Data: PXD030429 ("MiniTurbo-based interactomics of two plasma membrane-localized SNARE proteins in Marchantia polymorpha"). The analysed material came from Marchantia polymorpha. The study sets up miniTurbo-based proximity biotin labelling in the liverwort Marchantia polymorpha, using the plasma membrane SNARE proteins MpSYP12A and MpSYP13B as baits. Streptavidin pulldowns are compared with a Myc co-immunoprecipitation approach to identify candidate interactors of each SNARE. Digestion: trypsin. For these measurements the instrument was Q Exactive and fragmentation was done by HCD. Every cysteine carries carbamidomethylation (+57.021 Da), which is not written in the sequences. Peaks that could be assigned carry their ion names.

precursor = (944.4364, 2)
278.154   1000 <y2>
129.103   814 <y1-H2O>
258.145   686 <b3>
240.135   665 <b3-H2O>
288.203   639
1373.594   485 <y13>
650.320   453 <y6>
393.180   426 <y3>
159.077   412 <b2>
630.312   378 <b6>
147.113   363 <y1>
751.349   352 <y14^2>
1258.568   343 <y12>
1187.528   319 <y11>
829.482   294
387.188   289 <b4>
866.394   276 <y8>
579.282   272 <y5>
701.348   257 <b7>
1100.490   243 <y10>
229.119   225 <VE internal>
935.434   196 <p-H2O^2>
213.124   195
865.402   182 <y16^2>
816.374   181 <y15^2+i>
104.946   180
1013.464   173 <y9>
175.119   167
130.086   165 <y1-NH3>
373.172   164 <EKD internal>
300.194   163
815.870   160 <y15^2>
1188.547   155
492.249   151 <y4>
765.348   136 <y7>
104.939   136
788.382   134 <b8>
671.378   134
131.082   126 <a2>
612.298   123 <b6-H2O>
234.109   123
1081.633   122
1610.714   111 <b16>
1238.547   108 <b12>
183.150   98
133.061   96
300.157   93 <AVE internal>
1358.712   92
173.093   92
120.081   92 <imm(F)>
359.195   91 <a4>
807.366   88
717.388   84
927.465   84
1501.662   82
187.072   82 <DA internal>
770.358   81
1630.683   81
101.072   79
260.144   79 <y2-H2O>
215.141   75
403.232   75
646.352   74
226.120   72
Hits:
* SAVEKDASSFTDASVDMK (prob. 0.99)
Modifications: none
Formula: C78H126N20O32S
Error: +0.8 ppm
Cleavages seen: 16 of 17
Source protein: LysM domain-containing protein (AXG93_3265s1020, A0A176VM98)
Precursor neutral mass: 1886.858 Da